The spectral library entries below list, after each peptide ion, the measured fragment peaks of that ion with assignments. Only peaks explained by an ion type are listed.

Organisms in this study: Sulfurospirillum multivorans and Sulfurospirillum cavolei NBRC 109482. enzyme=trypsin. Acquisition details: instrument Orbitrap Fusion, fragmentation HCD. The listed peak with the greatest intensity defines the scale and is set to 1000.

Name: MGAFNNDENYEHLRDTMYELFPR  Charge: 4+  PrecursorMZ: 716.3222
```
120.08  1000 (F immonium)
136.08  579 (Y immonium)
189.07  505 (b2)
260.11  410 (b3)
1056.99  369 (y16(2+))
789.40  333 (y12(2+))
1114.51  319 (y17(2+))
992.47  291 (y15(2+))
853.92  266 (y13(2+))
935.45  265 (y14(2+))
104.05  245 (M immonium)
532.32  240 (y4)
1228.55  219 (y19(2+))
911.41  211 (y22(3+) 13C)
868.39  194 (y20(3+))
175.12  172 (y1)
661.37  171 (y5)
824.43  165 (y6)
819.37  164 (y19(3+))
720.87  164 (y11(2+))
262.12  150 (internal-FN)
1048.49  146 (y16-17(2+))
664.33  124 (y10(2+))
110.07  112 (H immonium)
911.08  107 (y22(3+))
419.24  104 (y3)
```
Conf.: 0.99

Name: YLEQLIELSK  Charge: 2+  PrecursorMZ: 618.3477
```
249.16  1000 (a2)
136.08  867 (Y immonium)
959.54  672 (y8)
277.15  310 (b2)
476.27  261 (y4)
589.36  248 (y5)
702.44  241 (y6)
830.50  200 (y7)
347.23  141 (y3)
234.14  136 (y2)
1072.63  134 (y9)
371.19  110 (internal-LEQ)
941.53  105 (y8-18)
813.47  105 (y7-17)
353.18  97 (internal-LEQ-18)
243.13  96 (internal-LE)
129.10  93 (y1-18)
484.28  77 (internal-LEQL)
147.11  73 (y1)
258.11  63 (internal-EQ)
458.26  63 (y4-18)
240.10  62 (internal-EQ-18)
356.22  59 (internal-LIE)
406.20  56 (b3)
215.14  52 (internal-LE-28)
199.18  44 (internal-LI-28)
130.09  34 (y1-17)
812.49  32 (y7-18)
201.12  31 (internal-LS)
534.26  29 (b4)
227.18  28 (internal-LI)
216.13  26 (y2-18)
647.34  26 (b5)
242.15  22 (internal-QL)
406.75  22 (y7-18(2+))
338.21  19 (internal-LIE-18)
443.25  14 (internal-IELS)
```
Conf.: 0.99

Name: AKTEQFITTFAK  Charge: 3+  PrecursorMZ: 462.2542
```
567.31  1000 (y5)
201.12  637 (y2-17)
129.10  557 (y1-18)
147.11  356 (y1)
200.14  308 (b2)
365.22  302 (y3)
120.08  301 (F immonium)
218.15  288 (y2)
705.36  279 (b6)
183.11  254 (y3(2+))
466.27  225 (y4)
680.40  223 (y6)
558.29  191 (b5)
332.16  188 (internal-TTF-18)
130.09  165 (y1-17)
359.16  125 (internal-TEQ)
687.35  121 (b6-18)
350.17  91 (internal-TTF)
506.22  82 (internal-TEQF)
421.21  76 (internal-TTFA)
```
Conf.: 0.99

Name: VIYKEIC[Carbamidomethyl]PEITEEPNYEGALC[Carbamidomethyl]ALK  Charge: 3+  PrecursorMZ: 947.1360
```
1235.61  1000 (y11)
618.31  499 (y11(2+))
906.48  448 (b7)
732.41  398 (y7)
1132.57  278 (b9)
185.16  267 (a2)
861.45  266 (y8)
746.45  252 (b6)
1024.51  214 (y9)
213.16  207 (b2)
227.10  202 (internal-PE)
212.10  198 (internal-PN)
491.27  178 (y4)
231.10  156 (internal-TE)
1245.66  152 (b10)
1364.65  150 (y12)
360.14  127 (internal-TEE)
604.35  125 (y5)
1138.56  124 (y10)
566.79  116 (b9(2+))
633.36  116 (b5)
147.11  101 (y1)
1604.79  98 (b13)
340.19  94 (internal-PEI)
699.32  93 (internal-PEITEE)
375.17  81 (internal-PNY)
136.08  81 (Y immonium)
504.21  78 (internal-EPNY)
673.86  77 (b11(2+))
129.10  76 (y1-18)
1594.74  75 (y14)
292.17  75 (internal-YK)
387.13  67 (internal-C[Carbamidomethyl]PE)
331.23  66 (y3)
531.26  60 (internal-KEIC[Carbamidomethyl])
1493.70  59 (y13)
203.10  57 (internal-TE-28)
259.09  57 (internal-EE)
199.11  57 (internal-PE-28)
675.39  53 (y6)
260.20  53 (y2)
664.85  49 (b11-18(2+))
213.09  47 (internal-TE-18)
500.22  47 (internal-EIC[Carbamidomethyl]P)
1218.59  42 (y11-17)
570.28  42 (internal-PEITE)
376.22  39 (b3)
1346.63  37 (y12-18)
215.14  37 (internal-IT)
609.80  36 (y11-17(2+))
623.33  35 (b10(2+))
```
Conf.: 0.99